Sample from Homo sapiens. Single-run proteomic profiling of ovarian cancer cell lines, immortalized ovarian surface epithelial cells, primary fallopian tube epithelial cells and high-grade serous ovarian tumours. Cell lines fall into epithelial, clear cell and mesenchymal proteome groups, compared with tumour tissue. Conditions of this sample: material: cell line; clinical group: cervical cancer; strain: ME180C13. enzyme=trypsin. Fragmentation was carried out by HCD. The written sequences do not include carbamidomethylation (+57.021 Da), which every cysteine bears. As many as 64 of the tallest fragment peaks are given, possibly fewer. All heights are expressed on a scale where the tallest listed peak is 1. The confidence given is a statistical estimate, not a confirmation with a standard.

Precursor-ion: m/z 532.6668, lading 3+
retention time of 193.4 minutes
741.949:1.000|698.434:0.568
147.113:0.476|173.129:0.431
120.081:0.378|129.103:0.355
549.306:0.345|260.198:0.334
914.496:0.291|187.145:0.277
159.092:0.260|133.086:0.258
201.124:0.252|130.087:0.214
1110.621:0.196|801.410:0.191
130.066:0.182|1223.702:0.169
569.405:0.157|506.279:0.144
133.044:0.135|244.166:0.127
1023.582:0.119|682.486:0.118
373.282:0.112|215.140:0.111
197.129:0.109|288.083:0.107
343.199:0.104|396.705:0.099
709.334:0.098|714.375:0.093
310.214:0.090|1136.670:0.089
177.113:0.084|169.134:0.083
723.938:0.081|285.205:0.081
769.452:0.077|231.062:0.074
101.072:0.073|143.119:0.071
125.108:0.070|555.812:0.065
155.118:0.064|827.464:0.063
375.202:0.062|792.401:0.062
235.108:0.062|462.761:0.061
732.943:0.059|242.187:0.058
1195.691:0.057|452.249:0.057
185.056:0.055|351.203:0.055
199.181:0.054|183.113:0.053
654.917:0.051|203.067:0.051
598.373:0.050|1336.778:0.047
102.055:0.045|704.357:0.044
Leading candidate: LSSIRLEDLPVIIK
Confidence: 99%
Modifications: none
Calculated mass: 1594.9658 Da
Protein match: Fanconi anemia group D2 protein (FANCD2, Q9BXW9)
Interpreted peaks:
741.949:1.000 [y13++]|698.434:0.568 [y12++]
147.113:0.476 [y1]|173.129:0.431 [a2]
120.081:0.378 [none]|129.103:0.355 [y1-H2O]
549.306:0.345 [none]|260.198:0.334 [y2]
914.496:0.291 [b8]|187.145:0.277 [y3++]
159.092:0.260 [none]|133.086:0.258 [none]
201.124:0.252 [b2]|130.087:0.214 [y1-NH3]
1110.621:0.196 [none]|801.410:0.191 [none]
130.066:0.182 [none]|1223.702:0.169 [b11]
569.405:0.157 [y5]|506.279:0.144 [none]
133.044:0.135 [none]|244.166:0.127 [none]
1023.582:0.119 [none]|682.486:0.118 [y6]
373.282:0.112 [y3]|215.140:0.111 [none]
197.129:0.109 [internal-PV]|288.083:0.107 [none]
343.199:0.104 [none]|396.705:0.099 [none]
709.334:0.098 [none]|714.375:0.093 [none]
310.214:0.090 [internal-LPV]|1136.670:0.089 [none]
177.113:0.084 [none]|169.134:0.083 [internal-PV-CO]
723.938:0.081 [none]|285.205:0.081 [y5++]
769.452:0.077 [none]|231.062:0.074 [none]
101.072:0.073 [none]|143.119:0.071 [none]
125.108:0.070 [none]|555.812:0.065 [none]
155.118:0.064 [none]|827.464:0.063 [none]
375.202:0.062 [none]|792.401:0.062 [none]
235.108:0.062 [none]|462.761:0.061 [none]
732.943:0.059 [y13-H2O++]|242.187:0.058 [y2-H2O]
1195.691:0.057 [none]|452.249:0.057 [none]
185.056:0.055 [none]|351.203:0.055 [none]
199.181:0.054 [none]|183.113:0.053 [b2-H2O]
654.917:0.051 [y11++]|203.067:0.051 [none]
598.373:0.050 [y10++]|1336.778:0.047 [b12]
102.055:0.045 [immonium E]|704.357:0.044 [none]